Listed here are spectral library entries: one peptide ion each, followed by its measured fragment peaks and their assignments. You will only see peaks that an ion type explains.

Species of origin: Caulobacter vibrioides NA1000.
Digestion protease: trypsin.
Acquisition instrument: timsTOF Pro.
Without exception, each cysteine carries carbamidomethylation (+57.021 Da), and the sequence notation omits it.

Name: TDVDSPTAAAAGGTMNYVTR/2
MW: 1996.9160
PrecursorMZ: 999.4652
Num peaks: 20
276.162 19 y2
431.180 22 b4
483.251 18 internal PTAAAA
490.212 30 a5
518.203 60 b5
538.293 16 y4
652.339 27 y5
716.314 31 b7
769.338 39 b8-H2O
840.371 41 b9-H2O
858.379 85 b9
884.422 42 y7
929.427 63 b10
990.959 67 precursor-NH3^2
1069.501 25 y10
1070.511 25 y10+i
1140.548 23 y11
1211.578 34 y12
1480.723 247 y15
1997.920 999 precursor
Probability correct: 0.99